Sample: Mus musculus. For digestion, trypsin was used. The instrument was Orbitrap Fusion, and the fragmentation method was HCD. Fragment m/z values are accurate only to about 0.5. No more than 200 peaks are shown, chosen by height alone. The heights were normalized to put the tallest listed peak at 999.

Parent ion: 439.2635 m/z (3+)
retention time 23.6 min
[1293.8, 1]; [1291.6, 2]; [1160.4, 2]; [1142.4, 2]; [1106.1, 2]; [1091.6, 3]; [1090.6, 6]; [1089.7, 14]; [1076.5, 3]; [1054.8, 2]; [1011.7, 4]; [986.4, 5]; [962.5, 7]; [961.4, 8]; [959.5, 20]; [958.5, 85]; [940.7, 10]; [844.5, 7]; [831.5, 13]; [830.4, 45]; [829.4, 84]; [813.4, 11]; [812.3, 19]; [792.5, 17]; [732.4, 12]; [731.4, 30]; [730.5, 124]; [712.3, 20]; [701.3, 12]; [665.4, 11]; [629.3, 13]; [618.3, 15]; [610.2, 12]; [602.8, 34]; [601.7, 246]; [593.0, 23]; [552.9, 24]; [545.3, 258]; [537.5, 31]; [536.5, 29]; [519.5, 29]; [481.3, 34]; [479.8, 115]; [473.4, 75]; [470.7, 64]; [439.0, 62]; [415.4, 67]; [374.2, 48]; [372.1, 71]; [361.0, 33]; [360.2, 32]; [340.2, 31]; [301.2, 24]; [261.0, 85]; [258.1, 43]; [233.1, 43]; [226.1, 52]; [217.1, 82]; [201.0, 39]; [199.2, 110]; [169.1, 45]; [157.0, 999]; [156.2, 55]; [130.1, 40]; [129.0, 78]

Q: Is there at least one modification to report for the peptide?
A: Negative.

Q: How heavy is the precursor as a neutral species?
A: Result 1314.769 Da; calc: (m/z − 1.00728) × 3.

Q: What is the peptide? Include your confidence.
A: ILMEVEKVRAK
How sure: confident, 99%

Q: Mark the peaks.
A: 374.2 [y3]; 473.4 [y4]; 301.2 [y5²⁺]; 730.5 [y6]; 829.4 [y7]; 415.4 [y7²⁺]; 958.5 [y8]; 479.8 [y8²⁺]; 545.3 [y9²⁺]; 601.7 [y10²⁺]; 129.0 [y1-H2O]; 470.7 [y8-H2O²⁺]; 593.0 [y10-H2O²⁺]; 340.2 [b3-H2O]; 199.2 [a2]; 731.4 [y6 13C]; 830.4 [y7 13C]; 959.5 [y8 13C]

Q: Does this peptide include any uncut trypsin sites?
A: Yes, 2: after K7 and R9.

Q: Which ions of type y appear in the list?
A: y3, y4, y5, y6, y7, y8, y9 and y10.

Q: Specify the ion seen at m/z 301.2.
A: That's y5²⁺ at m/z 301.2, in other words the last 5 residues (KVRAK), charge 2+.